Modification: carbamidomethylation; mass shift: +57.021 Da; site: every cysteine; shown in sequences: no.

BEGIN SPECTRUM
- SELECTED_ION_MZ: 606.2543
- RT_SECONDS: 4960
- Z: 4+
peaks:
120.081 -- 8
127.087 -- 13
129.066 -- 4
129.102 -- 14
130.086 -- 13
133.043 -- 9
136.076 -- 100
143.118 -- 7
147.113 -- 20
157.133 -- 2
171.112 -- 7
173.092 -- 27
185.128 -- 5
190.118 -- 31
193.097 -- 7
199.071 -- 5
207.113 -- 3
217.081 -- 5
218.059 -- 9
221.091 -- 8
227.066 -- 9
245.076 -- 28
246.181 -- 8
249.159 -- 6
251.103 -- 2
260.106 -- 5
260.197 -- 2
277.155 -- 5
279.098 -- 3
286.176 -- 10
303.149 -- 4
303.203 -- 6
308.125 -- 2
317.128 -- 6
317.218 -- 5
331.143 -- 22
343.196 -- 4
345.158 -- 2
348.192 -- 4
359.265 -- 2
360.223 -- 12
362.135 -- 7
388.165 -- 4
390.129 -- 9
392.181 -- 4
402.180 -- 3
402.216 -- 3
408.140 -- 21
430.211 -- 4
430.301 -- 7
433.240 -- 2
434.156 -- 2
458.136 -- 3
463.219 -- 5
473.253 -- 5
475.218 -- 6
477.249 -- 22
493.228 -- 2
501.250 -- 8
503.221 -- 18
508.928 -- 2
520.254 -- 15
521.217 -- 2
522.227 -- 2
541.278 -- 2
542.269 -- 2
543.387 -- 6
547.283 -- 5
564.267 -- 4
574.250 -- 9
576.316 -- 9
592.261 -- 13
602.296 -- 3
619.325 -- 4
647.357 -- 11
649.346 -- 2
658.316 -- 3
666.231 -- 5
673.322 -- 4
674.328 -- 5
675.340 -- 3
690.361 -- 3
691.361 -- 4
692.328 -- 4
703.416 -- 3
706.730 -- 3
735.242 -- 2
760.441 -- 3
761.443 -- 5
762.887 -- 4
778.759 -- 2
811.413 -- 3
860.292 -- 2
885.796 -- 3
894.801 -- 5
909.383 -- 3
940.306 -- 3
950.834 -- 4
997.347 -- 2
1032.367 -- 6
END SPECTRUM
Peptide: YGSFFCDCGAKEDGSCLALVK with a potassium ion in place of a proton (+37.956 Da); the site is not settled
Certainty: 0.40
Could also be: other, probability 0.60
Neutral mass: 2420.988 Da
Marked peaks: y1 147.11, y2 246.18, y3 359.27, y4 430.30, y5 543.39, y6 703.42, b2 221.09, b3 308.13, b11²⁺ 666.23, b15²⁺ 860.29, b16²⁺ 940.31, b18²⁺ 1032.37, y1-H2O 129.10, y1-NH3 130.09, a2 193.10, internal CLA 345.16, immonium F 120.08, immonium C(cam) 133.04, immonium Y 136.08

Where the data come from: Protease for the digest: trypsin. How were the spectra acquired? On Orbitrap Exploris 480, using HCD.